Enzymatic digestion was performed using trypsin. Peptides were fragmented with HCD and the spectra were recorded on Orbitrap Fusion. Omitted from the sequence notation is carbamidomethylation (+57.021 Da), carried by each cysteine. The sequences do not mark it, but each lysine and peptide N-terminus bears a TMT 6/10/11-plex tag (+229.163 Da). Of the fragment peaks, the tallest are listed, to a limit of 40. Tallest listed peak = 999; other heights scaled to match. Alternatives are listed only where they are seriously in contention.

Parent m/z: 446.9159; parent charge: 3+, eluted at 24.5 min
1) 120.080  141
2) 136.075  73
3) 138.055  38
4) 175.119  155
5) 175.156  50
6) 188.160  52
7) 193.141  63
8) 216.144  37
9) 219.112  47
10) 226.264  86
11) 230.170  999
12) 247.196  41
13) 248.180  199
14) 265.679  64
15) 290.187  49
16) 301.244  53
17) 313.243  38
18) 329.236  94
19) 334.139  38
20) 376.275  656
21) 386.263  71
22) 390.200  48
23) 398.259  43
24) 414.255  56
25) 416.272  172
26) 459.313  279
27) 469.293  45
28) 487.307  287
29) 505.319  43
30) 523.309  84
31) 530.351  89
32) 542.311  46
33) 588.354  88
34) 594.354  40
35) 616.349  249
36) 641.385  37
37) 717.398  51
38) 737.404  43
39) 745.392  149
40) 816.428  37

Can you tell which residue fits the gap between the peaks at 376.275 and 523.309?
Between the peaks lies a gap of 147.034, matching methionine (M) with oxidation, for which the residue mass is 147.035.

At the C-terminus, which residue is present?
K, lysine.

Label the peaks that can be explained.
y1 +K 376.275
y2 +M(+15.99) 523.309
b1 +V 329.236
b2 +S 416.272
b3 +A 487.307
b4 +E 616.349
b5 +E 745.392
b6 +A 816.428
y3-CH4SO 530.351
b2-H2O 398.259
b3-H2O 469.293
a1 301.244
a3 459.313
a4 588.354
a5 717.398
intact tag 230.170

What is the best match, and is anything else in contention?
  VSAEEAM(+15.99)K | 99%

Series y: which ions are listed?
y1 and y2.

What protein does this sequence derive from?
Cyclin-dependent kinase 17 (CDK17, Q00537), residues 462 to 469.

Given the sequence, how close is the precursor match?
The expected m/z is 446.9162, making the error -0.6 ppm.